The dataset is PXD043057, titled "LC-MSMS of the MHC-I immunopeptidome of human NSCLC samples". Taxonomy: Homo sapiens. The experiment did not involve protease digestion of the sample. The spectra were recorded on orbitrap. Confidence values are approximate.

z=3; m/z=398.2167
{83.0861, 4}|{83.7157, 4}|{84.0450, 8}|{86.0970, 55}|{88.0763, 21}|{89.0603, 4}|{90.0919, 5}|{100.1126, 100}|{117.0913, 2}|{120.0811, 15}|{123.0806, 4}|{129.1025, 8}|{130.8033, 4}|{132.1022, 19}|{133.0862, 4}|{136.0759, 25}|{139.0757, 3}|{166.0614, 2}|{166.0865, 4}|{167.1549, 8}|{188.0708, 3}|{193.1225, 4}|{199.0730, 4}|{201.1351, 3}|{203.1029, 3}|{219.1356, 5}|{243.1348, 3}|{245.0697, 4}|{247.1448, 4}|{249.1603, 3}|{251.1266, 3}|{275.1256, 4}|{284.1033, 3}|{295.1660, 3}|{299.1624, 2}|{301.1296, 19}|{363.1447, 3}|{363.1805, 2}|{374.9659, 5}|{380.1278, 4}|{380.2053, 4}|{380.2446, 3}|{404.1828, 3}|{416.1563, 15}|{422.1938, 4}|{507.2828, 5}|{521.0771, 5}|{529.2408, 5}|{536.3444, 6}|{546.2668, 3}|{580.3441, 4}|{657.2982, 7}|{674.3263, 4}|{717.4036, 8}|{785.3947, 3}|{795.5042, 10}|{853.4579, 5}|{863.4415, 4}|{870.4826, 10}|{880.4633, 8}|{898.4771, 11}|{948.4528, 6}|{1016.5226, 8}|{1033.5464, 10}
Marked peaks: 132.1022 y1, 295.1660 y2, 536.3444 y4, 301.1296 b2, 416.1563 b3, 529.2408 b4, 657.2982 b5, 785.3947 b6, 898.4771 b7, 880.4633 b7-H2O, 870.4826 a7, 84.0450 imm. Q-NH3, 86.0970 imm. L/I, 136.0759 imm. Y
Proposed peptide: YHDLQKLYL, high
Molecular formula: C57H85N13O15 | Theoretical neutral mass: 1191.6288 Da | Precursor error: -0.5 ppm | Explained intensity: 36% | Cleavages seen: 7 of 8 | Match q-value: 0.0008 | Protein match: Relaxin receptor 1 (RXFP1, Q9HBX9) | Stretches of unproven order: Y1-H2